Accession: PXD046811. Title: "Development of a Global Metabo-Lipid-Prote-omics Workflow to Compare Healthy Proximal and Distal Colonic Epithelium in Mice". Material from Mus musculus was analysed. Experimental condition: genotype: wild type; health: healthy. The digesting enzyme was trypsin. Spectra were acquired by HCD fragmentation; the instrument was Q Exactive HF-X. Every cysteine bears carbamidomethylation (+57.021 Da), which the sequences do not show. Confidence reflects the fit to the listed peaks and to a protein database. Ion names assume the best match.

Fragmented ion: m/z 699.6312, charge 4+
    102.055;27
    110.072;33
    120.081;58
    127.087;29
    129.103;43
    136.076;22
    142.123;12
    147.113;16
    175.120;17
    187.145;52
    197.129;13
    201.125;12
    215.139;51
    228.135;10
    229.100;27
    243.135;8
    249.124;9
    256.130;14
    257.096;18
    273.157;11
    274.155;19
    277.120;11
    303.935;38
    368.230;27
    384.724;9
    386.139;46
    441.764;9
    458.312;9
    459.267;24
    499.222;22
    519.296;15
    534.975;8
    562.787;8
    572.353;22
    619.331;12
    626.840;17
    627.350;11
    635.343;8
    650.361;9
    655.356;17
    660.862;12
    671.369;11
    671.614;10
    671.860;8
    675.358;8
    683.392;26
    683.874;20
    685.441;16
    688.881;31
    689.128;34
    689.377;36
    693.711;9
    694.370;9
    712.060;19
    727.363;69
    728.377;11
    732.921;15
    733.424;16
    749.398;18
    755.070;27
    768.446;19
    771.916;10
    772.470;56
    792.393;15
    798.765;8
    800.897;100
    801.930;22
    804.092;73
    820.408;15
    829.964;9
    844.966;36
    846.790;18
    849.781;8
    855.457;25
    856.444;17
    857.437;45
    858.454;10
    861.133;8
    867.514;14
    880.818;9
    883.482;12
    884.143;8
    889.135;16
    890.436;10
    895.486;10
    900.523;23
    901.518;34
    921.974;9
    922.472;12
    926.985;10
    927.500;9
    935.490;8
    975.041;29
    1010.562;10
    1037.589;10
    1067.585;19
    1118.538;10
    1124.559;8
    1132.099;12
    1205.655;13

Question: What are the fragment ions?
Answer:
ion	m/z
y1	175.120
y4	459.267
y5	572.353
y6	685.441
y7	772.470
y8	900.523
y9	1037.589
y9++	519.296
y11++	626.840
y12++	683.392
y13++	732.921
y15++	844.966
y16++	901.518
y17++	975.041
y17+++	650.361
y18++	1010.562
y19++	1067.585
y19+++	712.060
y20++	1132.099
y20+++	755.070
y21++	1205.655
y21+++	804.092
y22+++	861.133
b2	215.139
b17+++	675.358
b21+++	798.765
y8-H2O++	441.764
b2-H2O	197.129
b3-H2O	368.230
a2	187.145
imm(E)	102.055
imm(H)	110.072
imm(F)	120.081
y13++ 13C	733.424

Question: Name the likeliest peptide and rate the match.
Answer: ITK[Carbamyl]FENAFLSHVISQHQSLLGNIR (confidence 90%)

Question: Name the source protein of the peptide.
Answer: ATP synthase F(1) complex subunit alpha, mitochondrial (Atp5f1a, Q03265), residues 504 to 527.

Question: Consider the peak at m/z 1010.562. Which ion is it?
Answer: Ion y18++ is the peak at m/z 1010.562: the last 18 residues (AFLSHVISQHQSLLGNIR), charge 2+.

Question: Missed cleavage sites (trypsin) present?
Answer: Zero missed sites.

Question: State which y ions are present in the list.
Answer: y1, y4, y5, y6, y7, y8, y9, y11, y12, y13, y15, y16, y17, y18, y19, y20, y21 and y22.